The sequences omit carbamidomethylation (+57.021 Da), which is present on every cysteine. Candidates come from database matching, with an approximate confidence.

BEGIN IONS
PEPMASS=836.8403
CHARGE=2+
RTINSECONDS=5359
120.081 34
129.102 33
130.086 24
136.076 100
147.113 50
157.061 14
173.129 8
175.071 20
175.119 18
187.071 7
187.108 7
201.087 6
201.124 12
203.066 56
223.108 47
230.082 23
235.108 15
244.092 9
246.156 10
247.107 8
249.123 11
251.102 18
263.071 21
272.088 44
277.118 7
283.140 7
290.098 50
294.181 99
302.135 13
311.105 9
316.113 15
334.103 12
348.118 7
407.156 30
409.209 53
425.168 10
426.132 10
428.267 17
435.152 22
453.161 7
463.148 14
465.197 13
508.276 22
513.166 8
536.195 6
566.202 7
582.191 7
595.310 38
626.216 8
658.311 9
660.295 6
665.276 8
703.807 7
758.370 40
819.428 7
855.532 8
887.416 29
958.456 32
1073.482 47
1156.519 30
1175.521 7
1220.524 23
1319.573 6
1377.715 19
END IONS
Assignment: SDSYM(+15.99)DAEYSVDFK (confidence 0.99)
Mods: oxidation on M5
Molecular formula: C72H101N15O29S
Theoretical neutral mass: 1671.6610 Da
Error: +3.0 ppm
Intensity explained: 78%
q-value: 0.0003
Source protein: J domain-containing protein (dnj-29, Q9U1V9)
Order not shown by the fragments: S1-D2
Ion assignments: imm F (120.08), y1-H2O (129.10), y1-NH3 (130.09), imm Y (136.08), y1 (147.11), a2 (175.07), int. DA (187.07), int. SV (187.11), int. AE (201.09), b2 (203.07), int. SY-CO (223.11), int. SY (251.10), int. M(+15.99)D (263.07), b3-H2O (272.09), b3 (290.10), y2 (294.18), int. SVD (302.14), int. YM(+15.99) (311.11), int. DAE (316.11), y3 (409.21), a4 (425.17), int. YM(+15.99)D (426.13), b4-H2O (435.15), b4 (453.16), int. M(+15.99)DAE (463.15), int. YSVD (465.20), y4 (508.28), int. DSYM(+15.99) (513.17), b5-CH4SO (536.20), b5-H2O (582.19), y5 (595.31), y6 (758.37), y7 (887.42), y8 (958.46), y9 (1073.48), y10-CH4SO (1156.52), y10 (1220.52), y11-CH4SO (1319.57)

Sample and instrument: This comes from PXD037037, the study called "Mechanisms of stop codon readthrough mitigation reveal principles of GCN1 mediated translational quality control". Organisms in this study: Caenorhabditis elegans and Homo sapiens. Worm lysates were used for GFP-Trap or UV-crosslinked biotinylated-probe mRNA pull-down. Bound proteins were digested on-bead with the iST kit (trypsin) and measured label-free on a Q Exactive HF. The peptides result from digestion with trypsin. MS/MS on Q Exactive HF, fragmentation by HCD.